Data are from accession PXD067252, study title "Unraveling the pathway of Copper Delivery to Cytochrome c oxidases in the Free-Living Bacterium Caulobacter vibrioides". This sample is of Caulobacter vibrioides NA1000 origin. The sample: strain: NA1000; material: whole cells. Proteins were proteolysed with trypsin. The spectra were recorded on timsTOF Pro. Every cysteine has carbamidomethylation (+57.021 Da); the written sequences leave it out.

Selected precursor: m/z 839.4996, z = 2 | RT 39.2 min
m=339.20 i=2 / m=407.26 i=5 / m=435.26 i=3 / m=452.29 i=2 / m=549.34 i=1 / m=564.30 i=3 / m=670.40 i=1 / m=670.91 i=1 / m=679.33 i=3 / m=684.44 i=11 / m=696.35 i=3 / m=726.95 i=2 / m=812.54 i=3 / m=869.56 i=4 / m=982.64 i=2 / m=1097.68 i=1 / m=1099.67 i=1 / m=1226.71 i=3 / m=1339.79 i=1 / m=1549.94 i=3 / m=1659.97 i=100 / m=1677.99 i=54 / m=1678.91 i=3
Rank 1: QPLIEDLGKPLTVVR
Estimated probability: 99%
Runners-up: none close
Modified residues: none
Precursor mass error: +1.3 ppm
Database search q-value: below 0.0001
Protein: Lysine--tRNA ligase (lysS, B8GXH3)
Stretches of unproven order: P10-R15
Identified fragments: 339.20: b3, 435.26: b4-NH3, 452.29: b4, 549.34: y10(2+), 564.30: b5-NH3, 670.40: y12(2+), 670.91: y12(2+) iso1, 679.33: b6-NH3, 684.44: y6, 696.35: b6, 726.95: y13(2+), 812.54: y7, 869.56: y8, 982.64: y9, 1097.68: y10, 1226.71: y11, 1339.79: y12, 1549.94: y14, 1677.99: p